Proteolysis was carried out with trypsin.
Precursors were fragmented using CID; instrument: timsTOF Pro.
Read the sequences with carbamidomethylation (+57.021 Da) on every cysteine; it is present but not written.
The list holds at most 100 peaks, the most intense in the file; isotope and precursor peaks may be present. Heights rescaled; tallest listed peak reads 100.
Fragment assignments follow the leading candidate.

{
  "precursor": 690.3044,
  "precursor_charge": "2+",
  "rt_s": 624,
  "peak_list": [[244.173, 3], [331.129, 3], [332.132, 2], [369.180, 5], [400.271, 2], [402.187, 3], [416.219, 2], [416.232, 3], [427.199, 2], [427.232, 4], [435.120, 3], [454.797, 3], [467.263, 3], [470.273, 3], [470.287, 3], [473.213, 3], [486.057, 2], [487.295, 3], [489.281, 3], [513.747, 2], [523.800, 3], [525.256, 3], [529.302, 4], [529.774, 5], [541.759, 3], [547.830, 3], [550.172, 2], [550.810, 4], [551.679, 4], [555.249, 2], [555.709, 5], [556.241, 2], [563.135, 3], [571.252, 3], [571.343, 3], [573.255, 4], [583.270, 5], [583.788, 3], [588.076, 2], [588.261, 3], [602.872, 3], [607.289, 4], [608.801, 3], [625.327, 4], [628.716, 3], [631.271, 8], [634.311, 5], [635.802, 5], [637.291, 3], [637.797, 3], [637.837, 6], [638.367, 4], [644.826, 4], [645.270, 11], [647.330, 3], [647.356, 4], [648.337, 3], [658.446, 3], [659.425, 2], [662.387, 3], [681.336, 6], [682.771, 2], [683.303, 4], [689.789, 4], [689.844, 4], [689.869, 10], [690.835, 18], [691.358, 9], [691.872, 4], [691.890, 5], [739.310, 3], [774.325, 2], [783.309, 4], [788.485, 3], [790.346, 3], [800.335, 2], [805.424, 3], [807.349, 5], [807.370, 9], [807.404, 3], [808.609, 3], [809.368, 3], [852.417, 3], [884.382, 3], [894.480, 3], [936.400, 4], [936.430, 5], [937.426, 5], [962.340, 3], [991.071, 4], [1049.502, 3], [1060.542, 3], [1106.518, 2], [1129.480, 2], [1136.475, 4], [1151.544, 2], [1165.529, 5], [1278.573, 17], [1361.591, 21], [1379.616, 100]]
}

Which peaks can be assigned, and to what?
400.271 is y3 +RPK; 487.295 is y4 +S; 647.330 is y5 +C; 807.370 is y6 +C; 936.400 is y7 +E; 1049.502 is y8 +L; 525.256 is y8++; 1278.573 is y10 +ND; 331.129 is b3 +TND; 573.255 is b5 +LE; 1136.475 is b9; 470.273 is y4-NH3; 790.346 is y6-NH3; 631.271 is y10-NH3++; 555.249 is b5-H2O; 556.241 is b5-NH3; 962.340 is b8-H2O; 1379.616 is precursor; 648.337 is y5 isotope

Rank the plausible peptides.
1) TNDLECCSRPK, 99%